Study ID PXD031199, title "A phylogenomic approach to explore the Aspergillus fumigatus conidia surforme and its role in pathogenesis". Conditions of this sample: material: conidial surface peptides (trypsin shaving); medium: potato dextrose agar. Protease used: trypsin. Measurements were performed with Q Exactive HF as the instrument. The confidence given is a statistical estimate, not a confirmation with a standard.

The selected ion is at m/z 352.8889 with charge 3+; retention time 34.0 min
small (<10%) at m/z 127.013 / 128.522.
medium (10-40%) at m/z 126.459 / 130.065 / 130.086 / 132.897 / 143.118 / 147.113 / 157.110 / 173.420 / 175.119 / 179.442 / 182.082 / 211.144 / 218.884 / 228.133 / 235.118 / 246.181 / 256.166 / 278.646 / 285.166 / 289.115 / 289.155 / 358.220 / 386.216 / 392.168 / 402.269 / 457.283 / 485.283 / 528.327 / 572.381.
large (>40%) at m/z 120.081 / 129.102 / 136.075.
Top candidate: RQTVAVGVVK
Conf.: very strong
PTMs: none
Elemental formula: C46H85N15O13
Monoisotopic mass: 1055.6451 Da
Bonds covered: 6 of 9
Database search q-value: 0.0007
Precursor neutral mass: 1055.645 Da
Peptide ends: one end was not made by the enzyme
Labelled peaks: 129.102 [y1-18]; 130.086 [y1-17]; 147.113 [y1]; 228.133 [int. AVG]; 246.181 [y2]; 256.166 [int. VGV]; 285.166 [b2]; 358.220 [a3]; 386.216 [b3]; 402.269 [y4]; 485.283 [b4]; 572.381 [y6]